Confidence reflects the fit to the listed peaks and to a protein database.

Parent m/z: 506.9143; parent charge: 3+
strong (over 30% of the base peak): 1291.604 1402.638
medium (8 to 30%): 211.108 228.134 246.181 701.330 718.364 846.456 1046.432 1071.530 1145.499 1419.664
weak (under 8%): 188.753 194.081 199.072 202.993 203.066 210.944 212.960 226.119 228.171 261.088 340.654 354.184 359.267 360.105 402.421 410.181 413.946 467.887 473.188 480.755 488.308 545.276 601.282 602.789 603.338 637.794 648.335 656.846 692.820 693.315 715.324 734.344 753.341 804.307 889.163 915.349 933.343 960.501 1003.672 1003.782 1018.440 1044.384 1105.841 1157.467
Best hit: VQSDENKDDELVK
Confidence: 99%
Modifications: none; Chemical formula: C62H103N17O27; Calculated mass: 1517.7209 Da; Mass error: +0.1 ppm; Cleavages seen: 11 of 12; Protein match: Signal recognition particle subunit SRP68 (SRP68, P38687); Precursor neutral mass: 1517.721 Da; Residues the ladder does not order: V12-K13
Assigned peaks: 246.181 (y2), 359.267 (y3), 488.308 (y4), 603.338 (y5), 718.364 (y6), 846.456 (y7), 960.501 (y8), 480.755 (y8^2+), 545.276 (y9^2+), 602.789 (y10^2+), 1291.604 (y11), 1419.664 (y12), 228.134 (b2), 228.171 (y2-H2O), 701.330 (y6-NH3), 1071.530 (y9-H2O), 637.794 (y11-NH3^2+), 1402.638 (y12-NH3), 211.108 (b2-NH3), 203.066 (int(SD)), 360.105 (int(DDE)), 473.188 (int(DDEL))

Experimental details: Source organism: Saccharomyces cerevisiae. Experimental condition: material: affinity pull-down eluate. The protease here was trypsin. Spectrometer: Orbitrap Fusion Lumos. The peak lists were processed by MaxQuant, which moves fragments of known charge to their 1+ m/z.